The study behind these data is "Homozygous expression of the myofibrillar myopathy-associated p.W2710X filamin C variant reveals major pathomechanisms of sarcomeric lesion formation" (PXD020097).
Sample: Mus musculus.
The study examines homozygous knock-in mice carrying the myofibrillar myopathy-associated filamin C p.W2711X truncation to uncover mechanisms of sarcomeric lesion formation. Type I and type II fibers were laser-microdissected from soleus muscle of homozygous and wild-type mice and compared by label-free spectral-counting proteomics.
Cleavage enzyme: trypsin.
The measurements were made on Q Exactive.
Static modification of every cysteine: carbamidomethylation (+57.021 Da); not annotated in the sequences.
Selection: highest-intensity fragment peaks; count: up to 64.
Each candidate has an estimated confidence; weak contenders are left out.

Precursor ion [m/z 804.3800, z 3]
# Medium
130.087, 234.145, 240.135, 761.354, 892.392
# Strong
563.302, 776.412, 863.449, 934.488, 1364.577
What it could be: {"EKSEMK(fo)MEIDDLASNVETVSK": "speculative, 35%", "other": "fair, 65%"}
Observed mass: 2410.118 Da
Peak identities:
| m/z | ion |
|---|---|
| 234.145 | y2+ |
| 563.302 | y5+ |
| 776.412 | y7+ |
| 863.449 | y8+ |
| 934.488 | y9+ |
| 761.354 | b6+ |
| 892.392 | b7+ |
| 1364.577 | b11+ |
| 130.087 | y1-NH3+ |
| 240.135 | b2-H2O+ |